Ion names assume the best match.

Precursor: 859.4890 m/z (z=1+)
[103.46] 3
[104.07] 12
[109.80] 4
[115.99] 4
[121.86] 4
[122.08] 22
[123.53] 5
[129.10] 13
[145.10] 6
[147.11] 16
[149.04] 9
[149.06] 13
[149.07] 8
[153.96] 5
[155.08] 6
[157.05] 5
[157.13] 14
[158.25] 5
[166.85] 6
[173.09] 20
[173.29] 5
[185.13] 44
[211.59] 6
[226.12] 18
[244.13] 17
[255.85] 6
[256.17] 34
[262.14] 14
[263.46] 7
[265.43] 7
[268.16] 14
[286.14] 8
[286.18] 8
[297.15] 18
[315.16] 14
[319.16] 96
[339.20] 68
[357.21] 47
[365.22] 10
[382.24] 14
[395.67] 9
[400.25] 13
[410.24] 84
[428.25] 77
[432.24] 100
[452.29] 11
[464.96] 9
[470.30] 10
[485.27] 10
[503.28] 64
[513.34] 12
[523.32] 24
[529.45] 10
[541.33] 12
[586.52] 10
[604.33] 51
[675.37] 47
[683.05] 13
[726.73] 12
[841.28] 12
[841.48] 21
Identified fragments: 147.11 = y1 | 262.14 = y2 | 319.16 = y3 | 432.24 = y4 | 503.28 = y5 | 604.33 = y6 | 675.37 = y7 | 185.13 = b2 | 256.17 = b3 | 357.21 = b4 | 428.25 = b5 | 541.33 = b6 | 129.10 = y1-H2O | 244.13 = y2-H2O | 485.27 = y5-H2O | 339.20 = b4-H2O | 410.24 = b5-H2O | 523.32 = b6-H2O | 157.13 = a2 | 400.25 = a5 | 513.34 = a6 | 841.48 = prec-H2O | 145.10 = int AT-CO | 155.08 = int AT-H2O | 173.09 = int AT | 268.16 = int LAT-H2O | 286.14 = int LGD | 286.18 = int LAT
Interpretation: ALATALGDK (99%)
Calculated mass: 858.4811 Da; Bonds covered: 7 of 8; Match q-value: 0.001; Protein: Lamin-B1 (LMNB1, P20700); Position in protein: 148-156; Species: Homo sapiens; Order not fixed by the main ion series: A1-L2

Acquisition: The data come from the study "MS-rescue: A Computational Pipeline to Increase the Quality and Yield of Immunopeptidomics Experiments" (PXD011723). The origin of the sample is Homo sapiens. Recorded for this sample: strain: Jurkat; material: cells; health: T-cell acute lymphoblastic leukemia; treatment: lysis with Triton X-100; dose: 0.113% (w/v); detergent concentration: high relative to critical micelle concentration; extract: HLA class I immunoprecipitation (W6/32); fraction: pooled even fractions. Protease digestion: not performed. The instrument was Orbitrap Fusion Lumos.